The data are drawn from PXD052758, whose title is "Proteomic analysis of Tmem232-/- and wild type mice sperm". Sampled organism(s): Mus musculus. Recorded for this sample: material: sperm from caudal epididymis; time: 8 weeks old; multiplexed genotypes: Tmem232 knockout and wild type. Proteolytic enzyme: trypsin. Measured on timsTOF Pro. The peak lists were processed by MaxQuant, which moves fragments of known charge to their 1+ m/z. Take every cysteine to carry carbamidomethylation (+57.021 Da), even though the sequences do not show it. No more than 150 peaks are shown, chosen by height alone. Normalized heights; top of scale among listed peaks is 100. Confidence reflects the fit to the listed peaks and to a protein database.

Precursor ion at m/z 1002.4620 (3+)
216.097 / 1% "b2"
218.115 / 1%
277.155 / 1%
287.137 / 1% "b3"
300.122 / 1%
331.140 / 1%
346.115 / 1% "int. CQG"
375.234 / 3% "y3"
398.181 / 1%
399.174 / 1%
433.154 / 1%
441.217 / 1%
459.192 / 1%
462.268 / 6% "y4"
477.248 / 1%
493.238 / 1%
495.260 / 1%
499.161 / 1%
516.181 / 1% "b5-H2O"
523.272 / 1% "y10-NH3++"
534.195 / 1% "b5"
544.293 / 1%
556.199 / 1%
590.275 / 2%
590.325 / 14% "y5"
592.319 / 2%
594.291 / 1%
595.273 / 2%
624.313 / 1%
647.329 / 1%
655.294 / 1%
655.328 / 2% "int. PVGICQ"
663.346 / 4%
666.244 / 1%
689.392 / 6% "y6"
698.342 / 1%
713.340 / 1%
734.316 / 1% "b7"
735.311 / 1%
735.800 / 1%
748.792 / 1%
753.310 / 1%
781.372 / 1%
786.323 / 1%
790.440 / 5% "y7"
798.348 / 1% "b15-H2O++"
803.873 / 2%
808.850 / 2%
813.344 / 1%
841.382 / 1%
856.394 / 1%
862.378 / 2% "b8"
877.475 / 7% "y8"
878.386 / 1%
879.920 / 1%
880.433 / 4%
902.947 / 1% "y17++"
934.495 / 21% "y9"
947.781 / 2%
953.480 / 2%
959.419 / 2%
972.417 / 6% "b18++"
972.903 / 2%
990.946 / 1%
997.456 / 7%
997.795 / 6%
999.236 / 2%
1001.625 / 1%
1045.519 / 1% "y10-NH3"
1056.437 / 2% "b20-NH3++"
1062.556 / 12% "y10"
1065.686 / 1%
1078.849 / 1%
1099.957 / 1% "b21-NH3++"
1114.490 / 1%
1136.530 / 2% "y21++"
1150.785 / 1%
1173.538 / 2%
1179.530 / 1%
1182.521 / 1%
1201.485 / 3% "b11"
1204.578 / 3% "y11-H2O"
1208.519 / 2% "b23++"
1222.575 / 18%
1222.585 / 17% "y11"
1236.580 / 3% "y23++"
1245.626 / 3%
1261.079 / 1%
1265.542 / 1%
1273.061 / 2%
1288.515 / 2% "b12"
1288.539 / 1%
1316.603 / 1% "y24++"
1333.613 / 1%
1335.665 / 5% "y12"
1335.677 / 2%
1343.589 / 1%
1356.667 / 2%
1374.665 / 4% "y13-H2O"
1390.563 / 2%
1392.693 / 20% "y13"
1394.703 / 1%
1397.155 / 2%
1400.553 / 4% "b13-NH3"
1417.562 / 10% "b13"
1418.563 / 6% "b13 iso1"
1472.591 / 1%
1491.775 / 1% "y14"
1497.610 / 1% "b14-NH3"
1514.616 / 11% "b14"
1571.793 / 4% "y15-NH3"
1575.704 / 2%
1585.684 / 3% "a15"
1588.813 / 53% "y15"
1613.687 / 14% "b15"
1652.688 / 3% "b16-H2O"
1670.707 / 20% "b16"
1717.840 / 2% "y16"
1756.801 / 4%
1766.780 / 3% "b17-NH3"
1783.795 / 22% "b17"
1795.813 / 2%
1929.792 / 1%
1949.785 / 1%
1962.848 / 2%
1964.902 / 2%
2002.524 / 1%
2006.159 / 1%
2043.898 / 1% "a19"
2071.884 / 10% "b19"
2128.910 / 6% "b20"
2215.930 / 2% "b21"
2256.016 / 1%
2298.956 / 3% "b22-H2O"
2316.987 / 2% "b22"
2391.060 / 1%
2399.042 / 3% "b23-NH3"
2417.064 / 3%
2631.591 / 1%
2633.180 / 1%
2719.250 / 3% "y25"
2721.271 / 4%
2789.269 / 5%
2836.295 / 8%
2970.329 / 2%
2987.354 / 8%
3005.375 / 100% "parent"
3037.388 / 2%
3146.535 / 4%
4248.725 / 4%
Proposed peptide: SQASCSLQHSDSEPVGICQGSTVQSSLR (99%)
Mods: only the fixed ones
Chemical formula: C119H197N39O48S2
Calculated monoisotopic mass: 3004.3615 Da
Precursor mass error: +0.9 ppm
Backbone bonds with an ion: 21 of 27
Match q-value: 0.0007
Organism: Mus musculus
Order not fixed by the main ion series: S1-Q2, S6-L7, H9-D11, S26-R28